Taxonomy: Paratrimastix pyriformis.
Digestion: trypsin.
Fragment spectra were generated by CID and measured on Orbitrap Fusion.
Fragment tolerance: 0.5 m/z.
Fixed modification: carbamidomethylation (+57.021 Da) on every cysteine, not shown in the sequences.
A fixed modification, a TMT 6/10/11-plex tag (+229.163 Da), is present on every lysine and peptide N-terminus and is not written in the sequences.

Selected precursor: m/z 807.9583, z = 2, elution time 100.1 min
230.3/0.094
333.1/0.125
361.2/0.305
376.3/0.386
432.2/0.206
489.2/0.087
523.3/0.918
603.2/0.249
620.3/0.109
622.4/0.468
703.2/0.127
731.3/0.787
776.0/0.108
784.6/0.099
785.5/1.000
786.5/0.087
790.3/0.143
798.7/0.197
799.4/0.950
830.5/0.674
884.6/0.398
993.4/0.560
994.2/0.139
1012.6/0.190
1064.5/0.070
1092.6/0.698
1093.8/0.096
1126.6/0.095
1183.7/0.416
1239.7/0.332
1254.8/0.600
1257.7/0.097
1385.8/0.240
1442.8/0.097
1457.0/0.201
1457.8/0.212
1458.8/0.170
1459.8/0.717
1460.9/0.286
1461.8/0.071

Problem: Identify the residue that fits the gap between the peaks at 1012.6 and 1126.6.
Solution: Observed difference: 114.0. Matching residue: asparagine (N). Residue mass: 114.0.

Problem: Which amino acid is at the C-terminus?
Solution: K (lysine).

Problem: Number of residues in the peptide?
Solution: 10 residues in total.

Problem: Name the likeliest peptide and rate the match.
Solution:
#1 MAGNQVYVFK: high, 99%

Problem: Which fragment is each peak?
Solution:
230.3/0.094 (none)
333.1/0.125 (a1)
361.2/0.305 (b1)
376.3/0.386 (y1)
432.2/0.206 (b2)
489.2/0.087 (b3)
523.3/0.918 (y2)
603.2/0.249 (b4)
620.3/0.109 (none)
622.4/0.468 (y3)
703.2/0.127 (none)
731.3/0.787 (b5)
776.0/0.108 (none)
784.6/0.099 (none)
785.5/1.000 (y4)
786.5/0.087 (y4 iso1)
790.3/0.143 (none)
798.7/0.197 (none)
799.4/0.950 (precursor-H2O++)
830.5/0.674 (b6)
884.6/0.398 (y5)
993.4/0.560 (b7)
994.2/0.139 (none)
1012.6/0.190 (y6)
1064.5/0.070 (a8)
1092.6/0.698 (b8)
1093.8/0.096 (none)
1126.6/0.095 (y7)
1183.7/0.416 (y8)
1239.7/0.332 (b9)
1254.8/0.600 (y9)
1257.7/0.097 (none)
1385.8/0.240 (none)
1442.8/0.097 (none)
1457.0/0.201 (none)
1457.8/0.212 (none)
1458.8/0.170 (none)
1459.8/0.717 (none)
1460.9/0.286 (none)
1461.8/0.071 (none)

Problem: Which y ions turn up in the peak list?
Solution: y1, y2, y3, y4, y5, y6, y7, y8 and y9.

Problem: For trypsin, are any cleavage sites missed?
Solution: Zero.